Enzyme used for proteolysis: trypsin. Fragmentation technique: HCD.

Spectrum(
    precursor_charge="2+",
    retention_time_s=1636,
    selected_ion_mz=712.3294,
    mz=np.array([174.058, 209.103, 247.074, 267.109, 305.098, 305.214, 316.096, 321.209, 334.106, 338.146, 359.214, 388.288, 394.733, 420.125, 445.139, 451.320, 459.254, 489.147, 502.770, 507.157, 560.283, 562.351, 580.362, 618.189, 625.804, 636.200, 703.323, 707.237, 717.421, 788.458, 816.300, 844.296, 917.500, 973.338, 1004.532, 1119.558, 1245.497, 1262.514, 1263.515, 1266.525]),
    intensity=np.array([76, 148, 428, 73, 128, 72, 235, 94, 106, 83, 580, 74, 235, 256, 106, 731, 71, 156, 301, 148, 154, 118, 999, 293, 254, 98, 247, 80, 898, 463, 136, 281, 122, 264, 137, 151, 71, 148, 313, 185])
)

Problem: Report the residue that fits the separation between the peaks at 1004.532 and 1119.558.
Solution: A residue mass of 115.027, that of aspartate (D), matches the observed gap of 115.026.

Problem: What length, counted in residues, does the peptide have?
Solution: Residue count: 9.

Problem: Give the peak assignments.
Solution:
m/z 451.320: y1+
m/z 580.362: y2+
m/z 717.421: y3+
m/z 788.458: y4+
m/z 394.733: y4++
m/z 917.500: y5+
m/z 459.254: y5++
m/z 1004.532: y6+
m/z 502.770: y6++
m/z 1119.558: y7+
m/z 560.283: y7++
m/z 625.804: y8++
m/z 174.058: b1+
m/z 305.098: b2+
m/z 420.125: b3+
m/z 507.157: b4+
m/z 636.200: b5+
m/z 707.237: b6+
m/z 844.296: b7+
m/z 973.338: b8+
m/z 562.351: y2-H2O+
m/z 489.147: b4-H2O+
m/z 618.189: b5-H2O+
m/z 816.300: a7+
m/z 703.323: parent-H2O++
m/z 209.103: int AH
m/z 247.074: int MD
m/z 267.109: int HE
m/z 316.096: int MDS-H2O
m/z 334.106: int MDS
m/z 338.146: int EAH
m/z 305.214: intact tag

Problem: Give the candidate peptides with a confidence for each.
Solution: (ac)-MMDSEAHEK(tmtpro), 99%